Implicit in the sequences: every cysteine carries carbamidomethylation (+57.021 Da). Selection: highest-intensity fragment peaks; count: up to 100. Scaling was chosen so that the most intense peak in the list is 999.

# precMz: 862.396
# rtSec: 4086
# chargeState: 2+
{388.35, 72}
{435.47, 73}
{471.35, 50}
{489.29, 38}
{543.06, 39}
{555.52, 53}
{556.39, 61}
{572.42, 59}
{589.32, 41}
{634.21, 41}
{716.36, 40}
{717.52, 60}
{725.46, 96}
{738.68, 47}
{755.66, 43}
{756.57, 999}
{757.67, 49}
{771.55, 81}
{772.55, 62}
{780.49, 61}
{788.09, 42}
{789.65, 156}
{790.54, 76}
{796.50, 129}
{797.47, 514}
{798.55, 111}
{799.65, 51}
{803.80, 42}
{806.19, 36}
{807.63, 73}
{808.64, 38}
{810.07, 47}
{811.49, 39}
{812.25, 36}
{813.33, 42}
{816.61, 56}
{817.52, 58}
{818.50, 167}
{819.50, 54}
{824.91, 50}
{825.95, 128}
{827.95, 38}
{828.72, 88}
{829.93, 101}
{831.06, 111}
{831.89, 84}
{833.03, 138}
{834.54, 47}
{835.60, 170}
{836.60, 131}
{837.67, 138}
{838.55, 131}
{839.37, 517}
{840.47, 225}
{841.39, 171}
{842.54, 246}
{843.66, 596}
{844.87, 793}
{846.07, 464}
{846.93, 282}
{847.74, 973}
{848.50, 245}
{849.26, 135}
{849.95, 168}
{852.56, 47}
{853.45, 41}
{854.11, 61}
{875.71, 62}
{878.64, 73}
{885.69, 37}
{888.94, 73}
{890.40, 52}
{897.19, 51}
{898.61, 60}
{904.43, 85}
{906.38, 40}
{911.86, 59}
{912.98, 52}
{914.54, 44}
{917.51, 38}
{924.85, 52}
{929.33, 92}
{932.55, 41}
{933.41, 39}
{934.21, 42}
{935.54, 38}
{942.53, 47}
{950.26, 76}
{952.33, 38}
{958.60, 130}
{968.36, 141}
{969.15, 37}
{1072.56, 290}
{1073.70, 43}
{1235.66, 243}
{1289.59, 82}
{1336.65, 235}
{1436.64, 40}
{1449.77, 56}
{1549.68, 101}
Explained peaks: 572.42 is y4, 756.57 is y6 +PS, 958.60 is y8 +SD, 1072.56 is y9 +N, 1235.66 is y10 +Y, 1336.65 is y11 +T, 1449.77 is y12 +L, 725.46 is y12²⁺, 489.29 is b4, 968.36 is b8, 1289.59 is b11 +PSH, 1436.64 is b12 +F, 1549.68 is b13 +L, 796.50 is y13-H2O²⁺, 634.21 is b5-H2O, 757.67 is y6 iso1, 1073.70 is y9 iso1
Peptide call: NCLTYNSDPSHFLR
Assignment confidence: 0.99
Modifications: only the fixed ones
Chemical formula: C74H110N22O24S
Theoretical neutral mass: 1722.7784 Da
Backbone bonds with an ion: 10 of 13
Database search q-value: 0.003
Protein's organism: Saccharomyces cerevisiae
Neutral mass: 1722.777 Da
Residues whose order the peaks leave open: N1-C2, S7-D8, P9-S10

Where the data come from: The biological material was derived from Saccharomyces cerevisiae. Sample conditions: run type: fraction series; material: daughter cells; time: one synchronized cell cycle from virgin G1 cells; fraction: 14. The digesting enzyme was trypsin. These spectra were measured on LTQ Orbitrap. Fragment m/z values are accurate only to about 0.5.